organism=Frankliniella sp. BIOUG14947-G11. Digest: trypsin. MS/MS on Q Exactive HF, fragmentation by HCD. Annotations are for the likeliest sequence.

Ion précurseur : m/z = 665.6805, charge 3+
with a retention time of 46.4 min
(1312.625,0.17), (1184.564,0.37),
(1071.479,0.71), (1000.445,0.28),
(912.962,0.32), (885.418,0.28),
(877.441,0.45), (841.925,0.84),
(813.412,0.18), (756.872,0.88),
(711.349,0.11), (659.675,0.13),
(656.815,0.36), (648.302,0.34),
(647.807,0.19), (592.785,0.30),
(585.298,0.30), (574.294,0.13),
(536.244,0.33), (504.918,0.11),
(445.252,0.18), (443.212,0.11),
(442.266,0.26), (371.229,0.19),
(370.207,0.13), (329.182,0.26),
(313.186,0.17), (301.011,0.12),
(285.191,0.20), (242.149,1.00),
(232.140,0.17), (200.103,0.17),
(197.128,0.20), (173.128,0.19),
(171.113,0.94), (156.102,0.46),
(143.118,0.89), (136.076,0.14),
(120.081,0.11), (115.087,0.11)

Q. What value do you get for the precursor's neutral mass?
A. 1994.020 Da, i.e. (m/z − 1.00728) × 3.

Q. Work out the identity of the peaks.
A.
y2	232.140
y4	445.252
y5	574.294
y6	711.349
y8	885.418
y8++	443.212
y9	1000.445
y10	1071.479
y10++	536.244
y11	1184.564
y11++	592.785
y12	1312.625
y12++	656.815
y13++	756.872
y14++	813.412
y15++	841.925
y16++	877.441
y16+++	585.298
y17++	912.962
b2	171.113
b3	242.149
b4	313.186
b5	370.207
y12-H2O++	647.807
y12-NH3++	648.302
a2	143.118
a4	285.191
parent-H2O+++	659.675
int AAG	200.103
int K[+72.0211]Q	329.182
int GLK[+72.0211]	371.229
int LK[+72.0211]Q	442.266

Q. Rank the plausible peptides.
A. GLAAGLK[+72.0211]QIADSSHENVGR (confidence 0.90)